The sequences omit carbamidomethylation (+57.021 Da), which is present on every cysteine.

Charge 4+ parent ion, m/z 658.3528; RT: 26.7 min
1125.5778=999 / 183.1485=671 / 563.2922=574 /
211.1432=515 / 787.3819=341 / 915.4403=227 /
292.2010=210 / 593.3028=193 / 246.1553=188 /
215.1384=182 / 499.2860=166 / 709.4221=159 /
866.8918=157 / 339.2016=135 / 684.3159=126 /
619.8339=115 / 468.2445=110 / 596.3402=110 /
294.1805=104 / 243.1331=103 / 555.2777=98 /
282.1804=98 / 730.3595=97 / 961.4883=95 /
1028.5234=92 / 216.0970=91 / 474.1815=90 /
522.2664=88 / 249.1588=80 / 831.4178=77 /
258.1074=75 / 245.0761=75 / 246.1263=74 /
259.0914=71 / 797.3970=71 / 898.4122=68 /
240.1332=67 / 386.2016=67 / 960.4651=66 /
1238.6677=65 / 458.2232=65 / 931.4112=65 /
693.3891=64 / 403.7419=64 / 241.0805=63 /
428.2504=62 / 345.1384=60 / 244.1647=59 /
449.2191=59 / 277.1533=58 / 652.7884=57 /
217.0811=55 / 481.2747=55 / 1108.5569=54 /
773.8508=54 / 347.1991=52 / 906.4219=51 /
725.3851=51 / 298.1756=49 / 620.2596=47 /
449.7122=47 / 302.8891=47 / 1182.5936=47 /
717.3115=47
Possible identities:
#1 (+26.02)-IAAGEKIPLSQEEIPLQGHAFEAR	0.90
Mods: an acetaldehyde adduct on the N-terminus
Calculated mass: 2629.3864 Da
Protein: Methylcrotonoyl-CoA carboxylase subunit alpha, mitochondrial (Mccc1, Q99MR8)
Species: Mus musculus
Precursor neutral mass: 2629.382 Da
Residues whose order the peaks leave open: I1-A2, L9-E13, F21-E22, A23-R24
Explained peaks: 183.15 a2; 211.14 b2; 215.14 internal EI-CO; 216.10 internal SQ; 241.08 internal EE-H2O; 243.13 internal EI; 246.16 y2; 258.11 internal QE; 259.09 internal EE; 282.18 b3; 298.18 internal PLS; 339.20 b4; 345.14 internal SQE; 386.20 internal AGEK; 403.74 b8++; 428.25 internal GEKI; 449.22 y8-H2O++; 449.71 y8-NH3++; 458.22 y8++; 468.24 b5; 474.18 internal SQEE; 522.27 y4; 555.28 internal PLSQE; 563.29 y10++; 593.30 y5; 596.34 b6; 619.83 y11++; 684.32 internal PLSQEE; 709.42 b7; 730.36 y6; 787.38 y7; 898.41 y8-NH3; 915.44 y8; 961.49 y17++; 1028.52 y9; 1108.56 y10-NH3; 1125.58 y10; 1238.67 y11

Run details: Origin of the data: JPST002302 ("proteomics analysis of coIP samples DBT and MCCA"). In terms of species, the sample is from Mus musculus. Sample details: genotype: wild type; treatment: anti-MCCA antibody pull-down. Protease used: trypsin. The fragmentation method was HCD, and the measurements were made on Q Exactive.